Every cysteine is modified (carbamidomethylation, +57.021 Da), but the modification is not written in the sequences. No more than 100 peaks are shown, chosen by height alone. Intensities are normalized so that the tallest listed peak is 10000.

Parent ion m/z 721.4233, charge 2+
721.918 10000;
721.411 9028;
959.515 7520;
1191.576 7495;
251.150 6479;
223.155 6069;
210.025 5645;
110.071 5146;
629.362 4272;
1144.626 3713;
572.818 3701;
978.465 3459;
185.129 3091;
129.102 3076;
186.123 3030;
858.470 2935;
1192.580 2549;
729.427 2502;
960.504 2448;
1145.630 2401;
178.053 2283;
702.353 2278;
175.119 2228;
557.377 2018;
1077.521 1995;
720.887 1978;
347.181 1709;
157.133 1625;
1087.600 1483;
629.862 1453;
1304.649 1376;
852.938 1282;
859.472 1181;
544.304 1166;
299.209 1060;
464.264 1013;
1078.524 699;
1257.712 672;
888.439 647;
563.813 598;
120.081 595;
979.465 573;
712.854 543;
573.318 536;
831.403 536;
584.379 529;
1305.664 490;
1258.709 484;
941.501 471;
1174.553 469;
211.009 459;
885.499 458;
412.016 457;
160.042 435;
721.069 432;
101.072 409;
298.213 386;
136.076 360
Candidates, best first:
1) ALIGKTEGDAVLVR: almost certain
Modified residues: none; Elemental formula: C63H112N18O20; Mass error: +1.4 ppm; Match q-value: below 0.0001; Protein's organism: Pseudomonas aeruginosa; Measured neutral mass: 1440.832 Da; Residues whose order the peaks leave open: A1-L2, G8-D9, A10-V13
Fragment matches: y1 at 175.119 | y5 at 557.377 | y7 at 729.427 | y8 at 858.470 | y9 at 959.515 | y10 at 1087.600 | y10 2+ at 544.304 | y11 at 1144.626 | y11 2+ at 572.818 | y12 at 1257.712 | y12 2+ at 629.362 | b2 at 185.129 | b3 at 298.213 | b6 at 584.379 | y9-H2O at 941.501 | y11-H2O 2+ at 563.813 | a2 at 157.133 | int IGK at 299.209 | y11 2+ isotope at 573.318 | y12 2+ isotope at 629.862 | y8 isotope at 859.472 | y11 isotope at 1145.630 | y12 isotope at 1258.709
Likely co-fragmented peptide: HLNVFEGEQVNR, 2+, precursor 721.36. Ions: b2 at 251.150 | b4 at 464.264 | y6 at 702.353 | y8 at 978.465 | y10 at 1191.576

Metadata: Origin (species): Pseudomonas aeruginosa PAO1. Conditions of this sample: strain: PAO1; material: cell lysate; medium: iron-starvation medium. Digestion of the proteins employed trypsin. MS/MS acquired on Q Exactive.